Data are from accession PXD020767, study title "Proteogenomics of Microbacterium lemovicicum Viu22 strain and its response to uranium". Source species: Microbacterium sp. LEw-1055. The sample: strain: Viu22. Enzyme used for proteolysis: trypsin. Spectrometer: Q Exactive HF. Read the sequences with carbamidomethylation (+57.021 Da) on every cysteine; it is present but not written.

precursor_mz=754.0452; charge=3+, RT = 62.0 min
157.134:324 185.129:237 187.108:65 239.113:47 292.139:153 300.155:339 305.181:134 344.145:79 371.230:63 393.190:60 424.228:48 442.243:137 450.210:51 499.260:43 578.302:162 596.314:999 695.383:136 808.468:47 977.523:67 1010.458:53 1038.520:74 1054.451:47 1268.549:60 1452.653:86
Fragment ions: y3 (305.181) | y4 (442.243) | y5 (499.260) | y6 (596.314) | y7 (695.383) | y8 (808.468) | y10 (1038.520) | b2 (185.129) | b3 (300.155) | b11 (1010.458) | b15 (1452.653) | y2-NH3 (187.108) | y4-H2O (424.228) | y6-H2O (578.302) | a2 (157.134) | int HT (239.113) | int PGH (292.139) | int IDD (344.145) | int PGHT (393.190) | int PGHTG (450.210)
Possible identities:
1. LADVADSHGGSVIDDIVPGHTGK - 0.90
Molecular formula: C96H154N28O35; Calculated monoisotopic mass: 2259.1131 Da; Explained intensity: 93%